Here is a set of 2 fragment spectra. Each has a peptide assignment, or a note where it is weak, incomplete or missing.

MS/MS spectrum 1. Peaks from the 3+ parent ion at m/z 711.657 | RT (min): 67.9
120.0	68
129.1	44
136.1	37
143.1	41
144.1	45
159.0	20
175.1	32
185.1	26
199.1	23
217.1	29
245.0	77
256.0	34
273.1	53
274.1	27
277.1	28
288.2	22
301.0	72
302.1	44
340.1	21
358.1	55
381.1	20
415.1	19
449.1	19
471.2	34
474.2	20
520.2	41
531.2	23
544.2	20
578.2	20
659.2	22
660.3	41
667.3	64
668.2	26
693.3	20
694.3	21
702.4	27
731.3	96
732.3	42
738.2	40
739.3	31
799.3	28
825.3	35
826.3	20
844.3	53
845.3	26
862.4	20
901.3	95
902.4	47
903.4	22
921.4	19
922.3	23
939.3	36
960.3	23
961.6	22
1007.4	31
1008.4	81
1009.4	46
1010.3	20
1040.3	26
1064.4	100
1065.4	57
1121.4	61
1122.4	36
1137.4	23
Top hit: [Carbamidomethyl]-ATQLC[Carbamidomethyl]SVFETNSAFANC[Carbamidomethyl]R
Assignment confidence: likely
Observed mass: 2131.949 Da
Matched peaks:
  175.1 y1
  449.1 y3
  520.2 y4
  667.3 y5
  738.2 y6
  825.3 y7
  939.3 y8
  1040.3 y9
  659.2 y11²⁺
  129.1 b1
  358.1 b3
  471.2 b4
  921.4 y8-H2O
  922.3 y8-NH3
  340.1 b3-H2O
  120.0 imm. F
  668.2 y5+i
  826.3 y7+i

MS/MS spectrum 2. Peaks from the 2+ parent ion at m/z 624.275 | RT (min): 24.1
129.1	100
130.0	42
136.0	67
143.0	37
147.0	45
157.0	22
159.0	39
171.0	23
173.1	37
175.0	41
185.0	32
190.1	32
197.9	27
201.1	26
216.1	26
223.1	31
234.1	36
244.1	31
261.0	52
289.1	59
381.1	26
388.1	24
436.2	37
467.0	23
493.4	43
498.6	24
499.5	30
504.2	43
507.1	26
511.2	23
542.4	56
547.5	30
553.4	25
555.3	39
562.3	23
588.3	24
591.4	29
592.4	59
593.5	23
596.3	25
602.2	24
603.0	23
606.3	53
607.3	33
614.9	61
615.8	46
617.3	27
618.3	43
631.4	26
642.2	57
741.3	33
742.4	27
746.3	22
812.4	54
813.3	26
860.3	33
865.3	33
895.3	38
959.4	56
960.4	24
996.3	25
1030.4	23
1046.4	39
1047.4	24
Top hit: [Carbamidomethyl]-C[Carbamidomethyl]AM[Oxidation]AVSTGYSK
Assignment confidence: probable
Protein's organism: Exaiptasia diaphana
Observed mass: 1246.535 Da
Matched peaks:
  147.0 y1
  234.1 y2
  555.3 y5
  642.2 y6
  741.3 y7
  812.4 y8
  959.4 y9
  1030.4 y10
  289.1 b2
  436.2 b3
  507.1 b4
  606.3 b5
  129.1 y1-H2O
  216.1 y2-H2O
  588.3 b5-H2O
  996.3 b9-H2O
  190.1 a1
  261.0 a2
  136.0 imm. Y
  813.3 y8+i
  960.4 y9+i

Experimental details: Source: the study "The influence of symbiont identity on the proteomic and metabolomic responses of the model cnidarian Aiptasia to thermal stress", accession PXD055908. The sample was sourced from Exaiptasia diaphana. Digested with trypsin. Fragmentation: HCD; instrument: Orbitrap Fusion Lumos. Fragments were measured at unit resolution, so match them within 0.5 m/z.